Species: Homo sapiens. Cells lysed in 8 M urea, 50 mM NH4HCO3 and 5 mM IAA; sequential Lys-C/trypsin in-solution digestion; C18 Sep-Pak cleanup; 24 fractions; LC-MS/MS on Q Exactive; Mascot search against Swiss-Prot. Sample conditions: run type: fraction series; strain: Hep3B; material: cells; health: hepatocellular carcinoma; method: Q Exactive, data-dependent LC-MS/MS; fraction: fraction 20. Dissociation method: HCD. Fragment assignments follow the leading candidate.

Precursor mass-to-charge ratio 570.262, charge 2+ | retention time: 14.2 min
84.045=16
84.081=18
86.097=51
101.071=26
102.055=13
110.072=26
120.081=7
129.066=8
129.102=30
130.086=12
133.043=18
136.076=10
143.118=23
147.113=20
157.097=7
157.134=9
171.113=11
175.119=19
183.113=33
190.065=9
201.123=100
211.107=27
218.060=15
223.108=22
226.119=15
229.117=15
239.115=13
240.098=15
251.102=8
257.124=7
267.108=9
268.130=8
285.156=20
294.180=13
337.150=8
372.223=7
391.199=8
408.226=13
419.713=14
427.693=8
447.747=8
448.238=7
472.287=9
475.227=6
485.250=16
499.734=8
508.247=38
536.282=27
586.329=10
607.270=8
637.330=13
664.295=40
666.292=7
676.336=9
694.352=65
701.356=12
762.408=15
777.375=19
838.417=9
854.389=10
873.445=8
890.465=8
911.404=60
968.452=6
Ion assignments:
y1	147.113
y2	294.180
y3	408.226
y5	536.282
y6	637.330
y7	694.352
y8	854.389
y8(2+)	427.693
y9	911.404
b2	229.117
y1-H2O	129.102
y1-NH3	130.086
y3-NH3	391.199
y7-H2O	676.336
b2-H2O	211.107
b3-H2O	268.130
a1	102.055
a2	201.123
Imm-E-H2O	84.045
Imm-K-NH3	84.081
Imm-F	120.081
Imm-C(cam)	133.043
Top candidate: EVGC[Carbamidomethyl]GTGANFK (confident, 99%)
Mods: carbamidomethylation on C4
Chemical formula: C47H74N14O17S
Monoisotopic mass: 1138.5077 Da
Explained intensity: 45%
Bond coverage: 8 of 10
Protein match: Thiol S-methyltransferase TMT1A (TMT1A, Q9H8H3)
Protein's organism: Homo sapiens
Measured neutral mass: 1138.509 Da
Order not shown by the fragments: E1-V2, G7-A8